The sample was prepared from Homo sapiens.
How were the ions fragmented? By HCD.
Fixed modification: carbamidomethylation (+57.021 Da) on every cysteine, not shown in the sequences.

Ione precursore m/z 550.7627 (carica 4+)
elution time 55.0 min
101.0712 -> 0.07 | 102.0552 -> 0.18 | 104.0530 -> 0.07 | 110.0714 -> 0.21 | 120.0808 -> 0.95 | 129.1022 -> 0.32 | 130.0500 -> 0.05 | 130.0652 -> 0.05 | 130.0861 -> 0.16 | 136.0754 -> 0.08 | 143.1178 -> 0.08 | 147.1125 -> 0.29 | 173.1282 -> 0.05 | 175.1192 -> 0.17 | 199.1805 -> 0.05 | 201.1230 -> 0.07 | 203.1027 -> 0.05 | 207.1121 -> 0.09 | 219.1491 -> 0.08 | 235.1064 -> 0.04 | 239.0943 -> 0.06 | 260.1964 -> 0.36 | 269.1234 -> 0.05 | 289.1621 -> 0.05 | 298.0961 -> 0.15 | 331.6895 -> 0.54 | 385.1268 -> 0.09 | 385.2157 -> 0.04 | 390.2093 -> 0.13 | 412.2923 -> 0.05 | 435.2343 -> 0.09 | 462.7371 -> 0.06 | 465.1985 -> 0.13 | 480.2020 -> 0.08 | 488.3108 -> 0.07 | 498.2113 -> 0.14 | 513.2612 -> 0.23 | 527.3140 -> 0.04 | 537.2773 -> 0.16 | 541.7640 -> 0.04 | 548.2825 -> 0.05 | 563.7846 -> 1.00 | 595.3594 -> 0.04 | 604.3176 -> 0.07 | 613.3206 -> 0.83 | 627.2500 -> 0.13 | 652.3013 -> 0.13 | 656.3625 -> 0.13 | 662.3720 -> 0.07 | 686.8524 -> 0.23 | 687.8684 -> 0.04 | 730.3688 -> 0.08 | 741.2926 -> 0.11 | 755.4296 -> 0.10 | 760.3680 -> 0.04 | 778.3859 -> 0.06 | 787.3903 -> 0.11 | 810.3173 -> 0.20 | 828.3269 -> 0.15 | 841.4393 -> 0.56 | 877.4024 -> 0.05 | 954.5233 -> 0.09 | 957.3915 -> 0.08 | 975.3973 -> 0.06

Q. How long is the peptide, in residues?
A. Number of residues: 19.

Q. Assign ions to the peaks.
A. 175.12 [y1] | 435.23 [y3] | 662.37 [y5] | 331.69 [y5++] | 462.74 [y7++] | 513.26 [y8++] | 563.78 [y9++] | 613.32 [y10++] | 686.85 [y11++] | 730.37 [y12++] | 787.39 [y14++] | 298.10 [b2] | 385.13 [b3] | 498.21 [b4] | 627.25 [b5] | 741.29 [b7] | 828.33 [b8] | 975.40 [b9] | 760.37 [y6-NH3] | 604.32 [y10-H2O++] | 778.39 [y14-H2O++] | 480.20 [b4-H2O] | 810.32 [b8-H2O] | 957.39 [b9-H2O] | 173.13 [internal SL-CO] | 201.12 [internal SL] | 203.10 [internal TT] | 207.11 [internal SF-CO] | 235.11 [internal SF] | 465.20 [internal TTFD] | 102.06 [immonium E] | 110.07 [immonium H] | 120.08 [immonium F] | 136.08 [immonium Y]

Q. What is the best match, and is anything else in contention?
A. HCSLEGGSFVTTFDARPYR [99%]

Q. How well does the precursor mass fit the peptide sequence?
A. The mass error is +2.3 ppm, as the calculated m/z is 550.7615.

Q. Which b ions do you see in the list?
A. b2, b3, b4, b5, b7, b8 and b9.